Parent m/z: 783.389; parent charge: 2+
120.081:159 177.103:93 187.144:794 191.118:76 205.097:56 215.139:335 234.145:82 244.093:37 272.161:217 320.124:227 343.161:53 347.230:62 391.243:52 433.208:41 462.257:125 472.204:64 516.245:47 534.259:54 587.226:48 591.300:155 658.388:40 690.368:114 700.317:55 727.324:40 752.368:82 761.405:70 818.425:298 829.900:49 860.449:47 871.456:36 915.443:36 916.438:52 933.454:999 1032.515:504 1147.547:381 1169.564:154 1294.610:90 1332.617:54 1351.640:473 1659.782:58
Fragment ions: 234.145 y2 | 347.230 y3 | 462.257 y4 | 591.300 y5 | 690.368 y6 | 761.405 y7 | 818.425 y8 | 933.454 y9 | 1032.515 y10 | 1147.547 y11 | 1294.610 y12 | 1351.640 y13 | 215.139 b2 | 272.161 b3 | 534.259 b5 | 915.443 y9-H2O | 516.245 b5-H2O | 187.144 a2 | 177.103 GF-CO internal | 205.097 GF internal | 244.093 DGA internal | 320.124 GFD internal | 343.161 VDGA internal | 433.208 LGFD internal | 120.081 immonium F
Leading candidate: TLGFDVDGAVEDLSK
Certainty: 99%
Not ruled out: n/a
Mods: none | Elemental formula: C68H108N16O26 | Theoretical neutral mass: 1564.7621 Da | Matched intensity: 86% | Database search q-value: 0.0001 | Protein match: Aspartate aminotransferase (LOC113493187, A0A7E5VEX4) | Organism: Trichoplusia ni

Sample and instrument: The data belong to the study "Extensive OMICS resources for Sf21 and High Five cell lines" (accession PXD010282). Species listed for the study: Spodoptera frugiperda and Trichoplusia ni. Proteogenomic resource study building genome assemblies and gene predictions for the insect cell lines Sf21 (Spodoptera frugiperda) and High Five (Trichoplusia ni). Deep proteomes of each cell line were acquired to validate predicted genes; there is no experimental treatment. Conditions of this sample: strain: High Five; material: cells; extract: tryptic peptides, high pH reversed-phase prefractionated; method: MaxQuant Andromeda peak list, HCD FTMS. The proteins were cleaved with trypsin. Charge deconvolution was applied to those fragments whose charge was readable.